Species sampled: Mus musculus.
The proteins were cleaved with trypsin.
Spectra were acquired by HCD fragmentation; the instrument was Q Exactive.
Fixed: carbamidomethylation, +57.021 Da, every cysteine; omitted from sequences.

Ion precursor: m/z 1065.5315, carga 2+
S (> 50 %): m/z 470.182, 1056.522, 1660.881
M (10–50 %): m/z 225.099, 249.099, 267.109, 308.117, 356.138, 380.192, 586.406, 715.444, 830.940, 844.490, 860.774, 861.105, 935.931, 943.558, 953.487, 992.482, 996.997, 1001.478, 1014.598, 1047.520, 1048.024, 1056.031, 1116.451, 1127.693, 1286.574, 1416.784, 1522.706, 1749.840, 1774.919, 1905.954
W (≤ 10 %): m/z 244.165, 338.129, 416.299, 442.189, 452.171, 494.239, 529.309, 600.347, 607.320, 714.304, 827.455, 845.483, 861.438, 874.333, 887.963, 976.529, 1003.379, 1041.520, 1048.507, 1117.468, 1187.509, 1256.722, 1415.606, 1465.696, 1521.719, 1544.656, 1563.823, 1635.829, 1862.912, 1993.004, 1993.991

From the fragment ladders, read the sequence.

Precursor record: m/z 1065.5315 | charge 2+ | neutral mass 2129.048 Da.

y series, reading in from the C-terminus, initial value water plus a proton (19.018):
y ion 416.299: +397.281 = an open gap
y ion 586.406: +170.107 = a gap that may be A + V, or G + L/I (this step gives no order)
y ion 715.444: +129.038 = E
y ion 844.490: +129.046 = E
y ion 943.558: +99.068 = V
y ion 1014.598: +71.040 = A
y ion 1127.693: +113.095 = L/I
y ion 1256.722: +129.029 = E
y ion 1563.823: +307.101 = a gap that may be C(+57.02) + F (this step gives no order)
y ion 1660.881: +97.058 = P
y ion 1774.919: +114.038 = N
y ion 1905.954: +131.035 = M
y ion 1993.004: +87.050 = S
What remains between the final y ion and the whole peptide (MH+)? 137.05 = H

b series | from N-terminus | start H+ (1.007):
b2 225.099: +224.092 = a gap that may be H + S (this step gives no order)
b3 356.138: +131.039 = M
b4 470.182: +114.044 = N
b6 714.304: +244.122 = a gap that may be F + P, or L/I + M (this step gives no order)
b7 874.333: +160.029 = C(+57.02)
b8 1003.379: +129.046 = E
b9 1116.451: +113.072 = L/I
b11 1286.574: +170.123 = a gap that may be A + V, or G + L/I (this step gives no order)
b12 1415.606: +129.032 = E
b13 1544.656: +129.050 = E

Joining the ladders at b 714.304 and y 1563.823: 147.06 = F

Sequence with mass gaps: HSMNPFCELAVEE[170.107][397.281]. Each L may be isoleucine.

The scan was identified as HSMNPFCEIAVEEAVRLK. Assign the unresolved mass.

170.107 = AV (calculated 170.106)
397.281 = RLK (calculated 397.280)
The peptide's calculated mass is 2129.040 Da.

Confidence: 0.99
Peak annotations: 225.10 b2, 338.13 b3-H2O, 356.14 b3, 416.30 y3, 442.19 a4, 452.17 b4-H2O, 470.18 b4, 586.41 y5, 714.30 b6, 715.44 y6, 827.46 y7-NH3, 830.94 y14++, 844.49 y7, 874.33 b7, 887.96 y15++, 935.93 b16++, 943.56 y8, 953.49 y16++, 992.48 b17++, 997.00 y17++, 1003.38 b8, 1014.60 y9, 1056.52 precursor-H2O++, 1116.45 b9, 1127.69 y10, 1187.51 b10, 1256.72 y11, 1286.57 b11, 1415.61 b12, 1544.66 b13, 1563.82 y13, 1660.88 y14, 1774.92 y15, 1905.95 y16, 1993.00 y17, 1993.99 y17 isotope